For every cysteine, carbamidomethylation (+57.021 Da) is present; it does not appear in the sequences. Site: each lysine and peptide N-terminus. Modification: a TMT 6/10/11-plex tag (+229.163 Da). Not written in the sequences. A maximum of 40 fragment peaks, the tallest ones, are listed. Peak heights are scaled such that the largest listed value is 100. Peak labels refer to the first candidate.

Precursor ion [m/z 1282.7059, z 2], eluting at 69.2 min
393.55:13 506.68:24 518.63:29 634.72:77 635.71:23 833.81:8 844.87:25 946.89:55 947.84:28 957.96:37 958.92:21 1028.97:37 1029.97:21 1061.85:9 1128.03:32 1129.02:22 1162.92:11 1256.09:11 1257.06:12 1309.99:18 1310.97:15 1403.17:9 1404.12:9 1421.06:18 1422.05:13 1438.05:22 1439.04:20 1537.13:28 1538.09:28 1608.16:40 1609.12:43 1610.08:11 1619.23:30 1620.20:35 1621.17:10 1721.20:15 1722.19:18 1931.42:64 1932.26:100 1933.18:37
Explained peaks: 393.55 [b1] | 506.68 [b2] | 518.63 [y4] | 634.72 [b3] | 635.71 [b3 13C] | 833.81 [y7] | 844.87 [b5] | 946.89 [y8] | 947.84 [y8 13C] | 957.96 [b6] | 958.92 [b6 13C] | 1028.97 [b7] | 1029.97 [b7 13C] | 1061.85 [y9] | 1128.03 [b8] | 1129.02 [b8 13C] | 1162.92 [y10] | 1256.09 [b9] | 1309.99 [y11] | 1310.97 [y11 13C] | 1403.17 [b10] | 1404.12 [b10 13C] | 1421.06 [y12-NH3] | 1422.05 [y12-NH3 13C] | 1438.05 [y12] | 1439.04 [y12 13C] | 1537.13 [y13] | 1538.09 [y13 13C] | 1608.16 [y14] | 1609.12 [y14 13C] | 1619.23 [b12] | 1620.20 [b12 13C] | 1721.20 [y15] | 1722.19 [y15 13C] | 1931.42 [y17] | 1932.26 [b15] | 1933.18 [b15 13C]
Proposed sequence: YLQPLLAVQFTN(deam)LTVDTEIR
Match probability: 98%
Next best: none
Chemical formula: C115[13C]4H191N26[15N]O35; Share of listed intensity explained: 97%; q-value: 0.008; Residues the ladder does not order: P4-L5, T14-V15, T17-R20

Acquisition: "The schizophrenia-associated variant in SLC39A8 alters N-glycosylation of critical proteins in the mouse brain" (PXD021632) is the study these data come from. The sample: organism: Mus musculus; material: cerebral cortex; time: adult; extract: N-glycopeptides (HILIC and multi-lectin enrichment, PNGase F deglycosylated); fraction: 12. Digestion of the proteins employed trypsin. Spectra were recorded on Orbitrap Fusion Lumos using CID fragmentation. Fragment tolerance: 0.5 m/z.